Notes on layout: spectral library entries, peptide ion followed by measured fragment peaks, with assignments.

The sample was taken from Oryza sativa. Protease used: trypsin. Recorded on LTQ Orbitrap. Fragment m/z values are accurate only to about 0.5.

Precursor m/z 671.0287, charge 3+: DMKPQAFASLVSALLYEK
BEGIN PEAKS
786.85(1.00) "b15 2+"
439.18(0.72) "y3"
552.25(0.50) "y4"
823.24(0.44) "y7"
644.02(0.42)
922.37(0.33) "y8"
644.65(0.31)
594.70(0.31) "b11 2+"
814.27(0.30)
736.33(0.30) "y6"
730.11(0.28) "b14 2+"
536.24(0.21) "b10-H2O 2+"
787.53(0.19)
638.40(0.18) "b12 2+"
730.81(0.15)
932.77(0.14) "b17 2+"
652.78(0.13)
777.63(0.13)
868.15(0.12) "b16 2+"
639.66(0.10)
646.73(0.10)
923.64(0.10)
653.56(0.10)
796.34(0.10)
721.12(0.09)
623.89(0.09)
1122.46(0.09) "y10"
629.36(0.09) "b12-H2O 2+"
728.49(0.09)
545.10(0.08) "b10 2+"
635.41(0.08)
933.46(0.08)
590.50(0.08)
580.63(0.08)
1198.37(0.08)
1060.31(0.08)
824.41(0.08) "y7 M+1"
1331.23(0.07)
445.13(0.07) "b8 2+"
600.14(0.07) "b5"
1444.68(0.07)
645.67(0.07)
706.42(0.07) "y13 2+"
522.44(0.06)
656.24(0.06)
531.32(0.06)
698.82(0.06)
818.12(0.06)
515.27(0.06)
716.11(0.06)
1089.25(0.06)
586.16(0.06)
759.15(0.06)
697.44(0.06) "y13-H2O 2+"
425.18(0.06)
371.38(0.06)
818.96(0.05)
797.95(0.05)
901.92(0.05)
861.76(0.05)
615.58(0.05)
868.87(0.05)
488.38(0.05)
827.54(0.05)
END PEAKS
Est. probability: 0.99

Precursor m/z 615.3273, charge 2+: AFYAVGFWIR
BEGIN PEAKS
678.43(1.00) "y5"
552.18(0.37) "b5"
777.22(0.22) "y6"
453.05(0.19) "b4"
1011.37(0.19) "y8"
474.32(0.18) "y3"
1055.26(0.16) "b9"
848.39(0.16) "y7"
506.17(0.15) "y8 2+"
756.12(0.12) "b7"
597.39(0.12)
942.28(0.11) "b8"
689.57(0.09)
603.99(0.07)
581.20(0.06) "a6"
747.93(0.06)
580.32(0.06)
288.23(0.06) "y2"
524.21(0.05) "a5"
510.12(0.05)
591.37(0.05)
553.14(0.05) "b5 M+1"
605.62(0.04)
606.46(0.04)
710.39(0.04)
621.23(0.04) "y4"
507.15(0.04)
670.47(0.03)
665.02(0.03)
545.84(0.03)
679.55(0.03) "y5 M+1"
586.18(0.03)
651.85(0.03)
564.03(0.03)
337.23(0.03)
595.84(0.03)
816.27(0.03)
699.19(0.03)
381.56(0.03)
538.31(0.03)
END PEAKS
Est. probability: 0.99

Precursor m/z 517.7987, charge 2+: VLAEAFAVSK
BEGIN PEAKS
822.49(1.00) "y8"
543.43(0.44)
757.38(0.25)
490.97(0.22)
751.31(0.15) "y7"
461.21(0.15)
821.89(0.14)
622.35(0.12) "y6"
213.08(0.12) "b2"
801.18(0.10) "b8"
551.18(0.10) "y5"
452.33(0.08)
463.14(0.08)
185.20(0.07) "a2"
758.42(0.07)
509.01(0.07)
508.20(0.06)
571.67(0.06)
544.55(0.06)
404.23(0.05) "y4"
492.00(0.05)
277.06(0.05)
935.49(0.04) "y9"
484.36(0.04) "b5"
413.06(0.04) "b4"
234.22(0.04) "y2"
642.41(0.04)
333.30(0.04) "y3"
411.87(0.03)
702.22(0.03) "b7"
775.29(0.03)
249.11(0.03)
832.35(0.03)
631.20(0.03) "b6"
392.13(0.03)
638.37(0.03)
468.41(0.03) "y9 2+"
591.40(0.03)
769.21(0.03)
284.19(0.03) "b3"
483.44(0.03)
462.17(0.02)
500.14(0.02)
348.99(0.02)
684.43(0.02) "b7-H2O"
921.54(0.02)
385.14(0.02)
564.52(0.02)
499.17(0.02)
464.24(0.02)
283.57(0.02)
719.29(0.02)
824.50(0.02)
552.21(0.02) "y5 M+1"
201.07(0.02)
456.15(0.02)
351.21(0.02)
266.08(0.01)
482.14(0.01)
701.51(0.01)
231.24(0.01)
920.62(0.01)
408.88(0.01)
443.48(0.01)
END PEAKS
Est. probability: 0.99

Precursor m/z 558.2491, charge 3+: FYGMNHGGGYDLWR
BEGIN PEAKS
681.86(1.00) "y12 2+"
682.56(0.86)
763.63(0.17) "y13 2+"
283.16(0.14) "a2"
310.99(0.07) "b2"
673.28(0.05)
653.61(0.04) "y11 2+"
764.51(0.03)
588.17(0.03) "y10 2+"
284.16(0.03)
474.31(0.02) "y3"
714.75(0.02)
589.36(0.02)
531.04(0.02)
768.65(0.02)
683.82(0.02)
673.97(0.01)
312.12(0.01)
590.43(0.01)
664.60(0.01)
889.35(0.01)
END PEAKS
Est. probability: 0.99